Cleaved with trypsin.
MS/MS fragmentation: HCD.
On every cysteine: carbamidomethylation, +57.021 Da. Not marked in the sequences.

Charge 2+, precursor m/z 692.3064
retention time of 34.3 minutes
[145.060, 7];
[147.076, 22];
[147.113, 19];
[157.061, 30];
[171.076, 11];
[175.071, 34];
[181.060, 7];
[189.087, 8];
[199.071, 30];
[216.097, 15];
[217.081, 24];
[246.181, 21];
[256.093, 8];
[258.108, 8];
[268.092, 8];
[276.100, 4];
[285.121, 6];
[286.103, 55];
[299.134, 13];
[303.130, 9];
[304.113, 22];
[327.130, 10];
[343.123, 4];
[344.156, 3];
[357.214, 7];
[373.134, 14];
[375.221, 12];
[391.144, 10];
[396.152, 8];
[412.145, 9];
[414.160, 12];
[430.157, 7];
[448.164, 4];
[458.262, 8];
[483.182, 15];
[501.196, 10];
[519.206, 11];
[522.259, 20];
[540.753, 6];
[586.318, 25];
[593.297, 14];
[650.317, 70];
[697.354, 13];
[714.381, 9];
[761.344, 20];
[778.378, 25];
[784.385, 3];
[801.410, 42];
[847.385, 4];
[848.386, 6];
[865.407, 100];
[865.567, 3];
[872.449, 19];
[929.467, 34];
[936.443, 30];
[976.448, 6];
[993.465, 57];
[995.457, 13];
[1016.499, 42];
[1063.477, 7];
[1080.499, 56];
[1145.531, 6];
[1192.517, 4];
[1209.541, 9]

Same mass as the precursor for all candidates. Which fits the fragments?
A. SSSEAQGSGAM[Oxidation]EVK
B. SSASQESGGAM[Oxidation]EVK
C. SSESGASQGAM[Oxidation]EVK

Which one? C, SSESGASQGAM[Oxidation]EVK.

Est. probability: 99%
Peak assignments:
145.060: int SG
147.076: a2
147.113: y1
157.061: b2-18
175.071: b2
189.087: int SE-28
199.071: int SE-18
216.097: int SQ
217.081: int SE
246.181: y2
276.100: int GAM[Oxidation]
286.103: b3-18
303.130: int SGAS
304.113: b3
344.156: int GASQ
357.214: y3-18
373.134: b4-18
375.221: y3
391.144: b4
430.157: b5-18
448.164: b5
458.262: y4-64
501.196: b6-18
519.206: b6
522.259: y4
540.753: y11^2+
586.318: y6-64
593.297: y5
650.317: y6
714.381: y7-64
761.344: y7-17
778.378: y7
801.410: y8-64
848.386: y8-17
865.407: y8
872.449: y9-64
929.467: y10-64
936.443: y9
976.448: y10-17
993.465: y10
1016.499: y11-64
1063.477: y11-17
1080.499: y11
1192.517: y12-17
1209.541: y12